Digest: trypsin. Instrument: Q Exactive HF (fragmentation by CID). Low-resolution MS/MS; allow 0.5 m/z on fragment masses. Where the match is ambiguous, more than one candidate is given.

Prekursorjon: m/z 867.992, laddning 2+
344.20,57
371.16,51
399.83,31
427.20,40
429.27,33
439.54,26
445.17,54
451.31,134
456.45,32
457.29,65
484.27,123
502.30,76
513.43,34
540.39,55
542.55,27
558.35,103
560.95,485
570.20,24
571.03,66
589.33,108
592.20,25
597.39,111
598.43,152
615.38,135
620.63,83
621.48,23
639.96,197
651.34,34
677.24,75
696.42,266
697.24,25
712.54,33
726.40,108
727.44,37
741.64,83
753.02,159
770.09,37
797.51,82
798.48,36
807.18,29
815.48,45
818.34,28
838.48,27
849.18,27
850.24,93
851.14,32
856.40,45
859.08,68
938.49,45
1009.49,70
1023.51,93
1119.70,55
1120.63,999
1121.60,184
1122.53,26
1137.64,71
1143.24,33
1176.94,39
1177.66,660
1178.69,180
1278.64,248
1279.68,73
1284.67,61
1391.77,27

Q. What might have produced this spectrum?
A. MVIITGPPEAQFK[+304.2071] (prob. 99%)

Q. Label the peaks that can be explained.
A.
451.31 y1
598.43 y2
726.40 y3
797.51 y4
1023.51 y6
1120.63 y7
560.95 y7++
1177.66 y8
589.33 y8++
1278.64 y9
639.96 y9++
1391.77 y10
696.42 y10++
753.02 y11++
344.20 b3
457.29 b4
558.35 b5
615.38 b6
712.54 b7
938.49 b9
1009.49 b10
1137.64 b11
1284.67 b12
540.39 b5-H2O
597.39 b6-H2O
1119.70 b11-H2O
429.27 a4
859.08 parent-H2O++
727.44 y3 isotope
798.48 y4 isotope
1121.60 y7 isotope
1178.69 y8 isotope
1279.68 y9 isotope

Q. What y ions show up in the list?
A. y1, y2, y3, y4, y6, y7, y8, y9, y10 and y11.

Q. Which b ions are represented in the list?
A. b3, b4, b5, b6, b7, b9, b10, b11 and b12.

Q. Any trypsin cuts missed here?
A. No missed cleavages.